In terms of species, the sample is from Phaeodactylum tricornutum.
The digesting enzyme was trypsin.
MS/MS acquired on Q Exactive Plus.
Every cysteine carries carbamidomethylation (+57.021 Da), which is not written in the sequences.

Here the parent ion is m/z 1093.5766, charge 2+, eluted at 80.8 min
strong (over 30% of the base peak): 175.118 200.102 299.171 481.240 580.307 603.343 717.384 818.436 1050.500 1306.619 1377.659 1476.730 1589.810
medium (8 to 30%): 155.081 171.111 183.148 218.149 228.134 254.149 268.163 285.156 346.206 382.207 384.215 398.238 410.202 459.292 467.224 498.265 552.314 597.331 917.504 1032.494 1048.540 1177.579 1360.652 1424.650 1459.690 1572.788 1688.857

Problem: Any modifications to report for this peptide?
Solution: The answer is no.

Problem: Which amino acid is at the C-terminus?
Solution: Lysine, K.

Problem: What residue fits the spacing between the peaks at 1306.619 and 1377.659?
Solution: The spacing comes out at 71.040. That corresponds to alanine (A), residue mass 71.037.

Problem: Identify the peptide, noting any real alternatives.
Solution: GAALNAVLVAEEMVTNGSLQAK
P(correct): 99%

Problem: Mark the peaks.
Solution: AV internal 171.111, b3 200.102, y2 218.149, LN internal 228.134, NAV internal 285.156, ALN internal 299.171, y3 346.206, LNAV internal 398.238, b5-NH3 410.202, y4 459.292, b6-NH3 481.240, b6 498.265, b7-NH3 580.307, b7 597.331, y6 603.343, y7 717.384, y8 818.436, y9 917.504, y10 1048.540, y11 1177.579, y12 1306.619, y13-NH3 1360.652, y13 1377.659, y14-NH3 1459.690, y14 1476.730, y15-NH3 1572.788, y15 1589.810

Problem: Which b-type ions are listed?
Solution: b3, b6 and b7.

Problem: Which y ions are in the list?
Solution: y2, y3, y4, y6, y7, y8, y9, y10, y11, y12, y13, y14 and y15.

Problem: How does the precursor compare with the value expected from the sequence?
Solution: Referenced to the computed m/z of 1093.5779, the error is -1.2 ppm.